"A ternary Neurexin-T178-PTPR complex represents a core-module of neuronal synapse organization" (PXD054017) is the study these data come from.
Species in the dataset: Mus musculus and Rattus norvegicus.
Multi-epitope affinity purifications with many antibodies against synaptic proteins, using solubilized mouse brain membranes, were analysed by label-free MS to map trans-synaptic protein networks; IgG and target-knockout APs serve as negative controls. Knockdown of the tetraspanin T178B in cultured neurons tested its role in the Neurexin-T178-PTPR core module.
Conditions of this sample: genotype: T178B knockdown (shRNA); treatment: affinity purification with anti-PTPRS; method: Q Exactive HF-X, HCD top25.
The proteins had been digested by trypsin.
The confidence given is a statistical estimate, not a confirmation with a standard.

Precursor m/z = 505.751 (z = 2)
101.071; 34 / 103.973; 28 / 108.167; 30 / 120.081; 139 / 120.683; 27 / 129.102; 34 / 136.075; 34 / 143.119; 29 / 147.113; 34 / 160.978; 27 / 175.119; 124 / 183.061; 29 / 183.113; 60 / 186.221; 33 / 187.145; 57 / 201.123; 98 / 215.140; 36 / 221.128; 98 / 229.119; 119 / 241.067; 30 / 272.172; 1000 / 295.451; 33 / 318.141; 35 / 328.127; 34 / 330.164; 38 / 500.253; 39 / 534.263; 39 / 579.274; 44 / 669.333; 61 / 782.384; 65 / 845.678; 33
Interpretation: LDTFFDPR
Match probability: 98%
Other candidates: none close
Mods: none
Molecular formula: C47H67N11O14
Theoretical neutral mass: 1009.4869 Da
Share of listed intensity explained: 64%
Cleavages seen: 5 of 7
Measured neutral mass: 1009.487 Da
Residues the ladder does not order: L1-D2, F5-D6
Peak labels:
101.071; 34 = none / 103.973; 28 = none / 108.167; 30 = none / 120.081; 139 = Imm-F / 120.683; 27 = none / 129.102; 34 = none / 136.075; 34 = none / 143.119; 29 = none / 147.113; 34 = none / 160.978; 27 = none / 175.119; 124 = y1+ / 183.061; 29 = none / 183.113; 60 = none / 186.221; 33 = none / 187.145; 57 = none / 201.123; 98 = a2+ / 215.140; 36 = none / 221.128; 98 = none / 229.119; 119 = b2+ / 241.067; 30 = none / 272.172; 1000 = y2+ / 295.451; 33 = none / 318.141; 35 = none / 328.127; 34 = none / 330.164; 38 = b3+ / 500.253; 39 = none / 534.263; 39 = y4+ / 579.274; 44 = none / 669.333; 61 = none / 782.384; 65 = y6+ / 845.678; 33 = none